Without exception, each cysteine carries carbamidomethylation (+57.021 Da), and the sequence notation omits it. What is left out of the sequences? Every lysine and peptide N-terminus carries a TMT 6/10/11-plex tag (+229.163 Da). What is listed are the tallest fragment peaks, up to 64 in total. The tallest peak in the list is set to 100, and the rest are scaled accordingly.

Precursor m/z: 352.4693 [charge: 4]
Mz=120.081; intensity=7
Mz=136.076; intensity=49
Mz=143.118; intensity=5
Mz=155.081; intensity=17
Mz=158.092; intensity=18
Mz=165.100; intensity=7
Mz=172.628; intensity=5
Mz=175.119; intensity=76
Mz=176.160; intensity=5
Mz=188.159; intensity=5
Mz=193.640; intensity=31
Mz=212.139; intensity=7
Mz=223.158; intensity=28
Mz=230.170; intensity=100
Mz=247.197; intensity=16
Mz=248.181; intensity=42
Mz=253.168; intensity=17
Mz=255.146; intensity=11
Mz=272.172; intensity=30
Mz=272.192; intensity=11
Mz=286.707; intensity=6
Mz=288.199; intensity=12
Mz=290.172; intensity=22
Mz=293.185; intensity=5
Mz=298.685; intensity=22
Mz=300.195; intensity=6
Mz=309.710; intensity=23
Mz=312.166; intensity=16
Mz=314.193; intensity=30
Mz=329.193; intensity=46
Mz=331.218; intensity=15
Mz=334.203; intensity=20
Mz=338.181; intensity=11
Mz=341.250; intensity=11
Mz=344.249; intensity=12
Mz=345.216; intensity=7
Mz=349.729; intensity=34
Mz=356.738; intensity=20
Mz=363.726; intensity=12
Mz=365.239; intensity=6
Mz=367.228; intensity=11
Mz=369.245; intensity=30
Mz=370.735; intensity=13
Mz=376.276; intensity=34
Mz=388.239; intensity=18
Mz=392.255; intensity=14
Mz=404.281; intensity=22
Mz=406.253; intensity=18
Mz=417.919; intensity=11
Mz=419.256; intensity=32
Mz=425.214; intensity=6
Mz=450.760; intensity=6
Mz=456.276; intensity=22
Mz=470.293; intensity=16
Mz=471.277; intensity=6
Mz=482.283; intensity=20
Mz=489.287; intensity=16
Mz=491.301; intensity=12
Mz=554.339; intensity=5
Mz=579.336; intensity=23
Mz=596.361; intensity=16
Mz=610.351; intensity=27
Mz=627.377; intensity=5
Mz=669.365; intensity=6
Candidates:
1. RSPGLAPARPR (0.99)
Modifications: only the fixed ones
Chemical formula: C58[13C]4H108N21[15N]O15
Monoisotopic mass: 1405.8469 Da
Precursor error: +0.8 ppm
Matched intensity: 44%
Backbone bonds with an ion: 7 of 10
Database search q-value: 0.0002
Organism: Homo sapiens
Order not fixed by the main ion series: S2-P3, P7-R9
Ions assigned: 158.092 [y1-NH3], 175.119 [y1], 193.640 [b1++], 230.170 [cleaved tag], 255.146 [y2-NH3], 272.172 [y2], 290.172 [y5-NH3++], 298.685 [y5++], 314.193 [b4++], 334.203 [y6++], 370.735 [b5++], 406.253 [b6++], 419.256 [y8++], 456.276 [b2-NH3], 482.283 [y4-NH3], 579.336 [y5-NH3], 596.361 [y5], 610.351 [b4-NH3], 627.377 [b4]

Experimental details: The sample was sourced from Homo sapiens. Sample conditions: material: lung tissue; clinical group: never-smoker lung adenocarcinoma without EGFR or ALK alteration; extract: tryptic peptides, high-pH reversed-phase fraction, global proteome; fraction: 9. enzyme=trypsin. Mass spectrometer Q Exactive, fragmentation HCD.